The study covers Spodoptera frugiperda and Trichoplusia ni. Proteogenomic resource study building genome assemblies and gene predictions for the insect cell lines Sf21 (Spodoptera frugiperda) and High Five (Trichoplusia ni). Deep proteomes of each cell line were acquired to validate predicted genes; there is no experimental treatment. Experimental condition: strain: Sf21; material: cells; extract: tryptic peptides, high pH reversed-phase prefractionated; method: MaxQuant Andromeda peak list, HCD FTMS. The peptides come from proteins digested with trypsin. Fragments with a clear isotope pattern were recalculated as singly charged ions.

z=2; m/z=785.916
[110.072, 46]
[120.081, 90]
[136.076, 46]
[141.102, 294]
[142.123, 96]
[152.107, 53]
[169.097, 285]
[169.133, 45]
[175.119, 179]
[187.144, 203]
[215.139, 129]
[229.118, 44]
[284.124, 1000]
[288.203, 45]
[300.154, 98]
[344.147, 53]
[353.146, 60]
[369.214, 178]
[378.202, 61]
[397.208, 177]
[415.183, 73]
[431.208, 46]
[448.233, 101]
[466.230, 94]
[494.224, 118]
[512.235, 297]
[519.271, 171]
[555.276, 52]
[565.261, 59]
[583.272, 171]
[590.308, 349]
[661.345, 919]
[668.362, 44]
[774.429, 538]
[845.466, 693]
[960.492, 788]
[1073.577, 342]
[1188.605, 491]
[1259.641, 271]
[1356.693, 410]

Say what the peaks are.
mz,ion
175.12,y1 +R
288.20,y2 +L
448.23,y3 +C[+57.0215]
519.27,y4 +A
590.31,y5 +A
661.35,y6 +A
774.43,y7 +I
845.47,y8 +A
960.49,y9 +D
1073.58,y10 +L
1188.61,y11 +D
1259.64,y12 +A
1356.69,y13 +P
215.14,b2 +LT
431.21,y3-NH3
187.14,a2
141.10,internal PA-CO
169.10,internal PA
229.12,internal DL
284.12,internal PAD
300.15,internal ADL
344.15,internal DLD
397.21,internal PADL
415.18,internal ADLD
512.24,internal PADLD
583.27,internal PADLDA

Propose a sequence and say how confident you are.
LTPADLDAIAAAC[+57.0215]LR [99%]

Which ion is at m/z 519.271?
It is y4 at m/z 519.271: the last 4 residues (ACLR), charge 1+.

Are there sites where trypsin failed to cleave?
None present.

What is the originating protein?
HEAT repeat-containing protein 5B isoform X1 (LOC118277822, A0A9R0E0S1, Spodoptera frugiperda), residues 211 to 225 (other genes whose proteins hold it: 2).

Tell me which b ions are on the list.
b2.